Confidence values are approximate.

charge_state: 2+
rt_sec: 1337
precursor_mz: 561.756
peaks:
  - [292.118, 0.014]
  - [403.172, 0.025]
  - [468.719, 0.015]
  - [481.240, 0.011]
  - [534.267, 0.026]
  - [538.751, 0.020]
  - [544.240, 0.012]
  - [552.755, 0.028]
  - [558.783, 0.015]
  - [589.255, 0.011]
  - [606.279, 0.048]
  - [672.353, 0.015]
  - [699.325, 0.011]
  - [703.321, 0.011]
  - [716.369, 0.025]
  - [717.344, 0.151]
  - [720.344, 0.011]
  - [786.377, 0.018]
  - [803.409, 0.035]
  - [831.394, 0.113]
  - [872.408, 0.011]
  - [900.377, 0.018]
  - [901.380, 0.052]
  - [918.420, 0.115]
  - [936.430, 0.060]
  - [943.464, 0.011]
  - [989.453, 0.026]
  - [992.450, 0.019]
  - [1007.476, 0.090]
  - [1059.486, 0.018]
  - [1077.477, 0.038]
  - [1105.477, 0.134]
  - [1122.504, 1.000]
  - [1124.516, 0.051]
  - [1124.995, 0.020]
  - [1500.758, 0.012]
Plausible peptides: {"DMRWKNSW": "99%"}
Modified residues: none | Formula: C50H71N15O13S | Theoretical neutral mass: 1121.5076 Da | Cleavages seen: 6 of 7 | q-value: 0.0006 | From protein: Transmembrane glycoprotein NMB (GPNMB, Q14956) | Neutral mass: 1121.497 Da
Assigned peaks:
y2	292.118
b3	403.172
y4	534.267
p-H2O^2+	552.755
b4	589.255
b5-H2O	699.325
y5-NH3	703.321
b5	717.344
y5	720.344
b6	831.394
b7-NH3	901.380
b7	918.420
y7-H2O	989.453
y7	1007.476
p	1122.504

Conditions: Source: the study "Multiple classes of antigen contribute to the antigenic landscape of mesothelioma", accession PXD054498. Source organism: Homo sapiens. A protease was not used on the sample before the peptides were measured. Instrument: Bruker Daltonics timsTOF series.